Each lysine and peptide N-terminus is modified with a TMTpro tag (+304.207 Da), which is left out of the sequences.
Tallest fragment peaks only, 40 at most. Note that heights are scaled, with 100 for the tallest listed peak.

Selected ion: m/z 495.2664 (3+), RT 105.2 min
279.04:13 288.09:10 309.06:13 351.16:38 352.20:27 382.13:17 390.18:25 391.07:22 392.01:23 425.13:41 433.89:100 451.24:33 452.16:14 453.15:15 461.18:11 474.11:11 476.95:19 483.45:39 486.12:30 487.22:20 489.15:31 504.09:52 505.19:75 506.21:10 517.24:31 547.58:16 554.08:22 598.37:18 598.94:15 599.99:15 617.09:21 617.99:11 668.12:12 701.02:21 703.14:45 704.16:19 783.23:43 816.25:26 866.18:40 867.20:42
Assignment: SIYDFEHIR (0.99)
Modified residues: only the fixed ones | Monoisotopic mass: 1482.7792 Da | Bond coverage: 6 of 8 | Measured neutral mass: 1482.777 Da | Residues the ladder does not order: S1-I2, I8-R9
Identified fragments:
ion	m/z
y_2	288.09
y_5++	351.16
b_1 or b_4++	392.01
y_3	425.13
parent-H2O+++	489.15
b_2	505.19
b_2 isotope	506.21
y_4	554.08
b_7++	598.94
b_3	668.12
b_4	783.23
y_6	816.25

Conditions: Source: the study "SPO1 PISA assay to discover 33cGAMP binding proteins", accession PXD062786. Species: Bacillus phage SPO1. Recorded for this sample: material: phage-infected cell lysate; extract: soluble protein after heat treatment (PISA); multiplexed conditions: buffer control, 3′3′-cGAMP 200 µM, 3′3′-cGG 200 µM; heat gradient 48–58 °C. Enzyme used for proteolysis: trypsin. Spectra from Orbitrap Eclipse, fragmentation method CID. MS2 resolution: low (0.5 m/z tolerance).